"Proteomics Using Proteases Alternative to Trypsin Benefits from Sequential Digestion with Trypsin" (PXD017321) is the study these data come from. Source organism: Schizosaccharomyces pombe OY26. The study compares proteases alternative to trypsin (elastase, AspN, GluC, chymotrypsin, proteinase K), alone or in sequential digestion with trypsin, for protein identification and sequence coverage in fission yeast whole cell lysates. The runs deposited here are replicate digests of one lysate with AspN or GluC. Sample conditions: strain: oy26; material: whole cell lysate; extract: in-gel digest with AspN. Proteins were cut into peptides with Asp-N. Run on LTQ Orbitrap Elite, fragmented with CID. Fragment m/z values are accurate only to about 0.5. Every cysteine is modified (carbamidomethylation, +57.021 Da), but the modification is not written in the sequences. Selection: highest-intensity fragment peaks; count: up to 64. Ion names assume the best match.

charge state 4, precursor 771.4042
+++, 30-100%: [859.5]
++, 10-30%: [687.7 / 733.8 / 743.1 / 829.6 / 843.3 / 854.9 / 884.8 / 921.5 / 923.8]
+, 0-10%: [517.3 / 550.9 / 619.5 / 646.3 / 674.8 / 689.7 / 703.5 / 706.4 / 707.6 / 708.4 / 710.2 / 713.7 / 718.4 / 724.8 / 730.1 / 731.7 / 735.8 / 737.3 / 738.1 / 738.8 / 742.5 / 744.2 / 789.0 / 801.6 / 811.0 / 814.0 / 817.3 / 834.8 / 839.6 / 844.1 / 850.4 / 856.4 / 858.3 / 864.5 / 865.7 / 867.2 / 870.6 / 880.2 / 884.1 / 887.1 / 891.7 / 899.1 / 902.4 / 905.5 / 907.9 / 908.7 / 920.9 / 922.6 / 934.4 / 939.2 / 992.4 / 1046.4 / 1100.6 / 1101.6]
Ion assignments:
517.3	y5
646.3	y6
902.4	y8
1100.6	y10
839.6	y15 2+
864.5	b8
992.4	b9
867.2	b15 2+
923.8	b16 2+
1101.6	y10 iso1
Call: DIRGSYTAQFEHTIILHPTQKEVVSRG, probability 0.90
Mods: none
Molecular formula: C136H216N40O42
Calculated monoisotopic mass: 3081.5996 Da
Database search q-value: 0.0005
Organism: Schizosaccharomyces pombe
Measured neutral mass: 3081.588 Da